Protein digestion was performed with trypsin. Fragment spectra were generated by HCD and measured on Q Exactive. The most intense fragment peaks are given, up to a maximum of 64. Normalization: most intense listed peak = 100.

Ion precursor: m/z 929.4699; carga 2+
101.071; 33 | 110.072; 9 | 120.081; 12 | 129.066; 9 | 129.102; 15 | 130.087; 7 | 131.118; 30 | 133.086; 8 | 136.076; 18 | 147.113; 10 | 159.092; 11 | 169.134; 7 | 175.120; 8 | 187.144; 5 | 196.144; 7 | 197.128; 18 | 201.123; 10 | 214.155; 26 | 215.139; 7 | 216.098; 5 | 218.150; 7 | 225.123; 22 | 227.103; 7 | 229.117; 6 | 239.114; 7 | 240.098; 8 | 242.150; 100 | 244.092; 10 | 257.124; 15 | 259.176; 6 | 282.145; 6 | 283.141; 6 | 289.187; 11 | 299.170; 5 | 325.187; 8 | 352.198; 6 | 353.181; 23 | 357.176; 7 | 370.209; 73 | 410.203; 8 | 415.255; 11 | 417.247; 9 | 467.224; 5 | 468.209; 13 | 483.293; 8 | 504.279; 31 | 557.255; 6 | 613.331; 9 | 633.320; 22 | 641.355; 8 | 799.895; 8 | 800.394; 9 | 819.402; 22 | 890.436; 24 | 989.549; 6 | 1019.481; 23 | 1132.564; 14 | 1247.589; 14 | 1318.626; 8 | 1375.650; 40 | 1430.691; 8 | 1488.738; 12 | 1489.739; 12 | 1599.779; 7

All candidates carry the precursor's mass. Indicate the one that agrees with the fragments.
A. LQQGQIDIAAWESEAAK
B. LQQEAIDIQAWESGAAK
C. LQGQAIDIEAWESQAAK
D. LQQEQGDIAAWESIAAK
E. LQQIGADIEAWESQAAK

Option E. Matched b and y ions per candidate: 6 for A, 8 for B, 13 for C, 6 for D and 17 for E.

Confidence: 99%
Labelled peaks: 242.150 b2 | 370.209 b3 | 1375.650 y13 | 101.071 Imm-Q | 504.279 y5 | 214.155 a2 | 890.436 y8 | 1019.481 y9 | 353.181 b3-NH3 | 225.123 b2-NH3 | 633.320 y6 | 819.402 y7 | 257.124 int QQ | 129.102 y1-H2O | 1247.589 y11 | 1132.564 y10 | 1489.739 y14 isotope | 1488.738 y14 | 289.187 y3 | 159.092 Imm-W | 147.113 y1 | 201.123 y2-NH3 | 244.092 int GAD | 129.066 int GA | 417.247 y4 | 800.394 y15-NH3++ | 1318.626 y12 | 799.895 y15-H2O++ | 483.293 b4 | 218.150 y2 | 1599.779 y15-NH3 | 357.176 int IGAD | 130.087 y1-NH3 | 229.117 int DI | 352.198 b3-H2O | 299.170 int QIG | 216.098 int SQ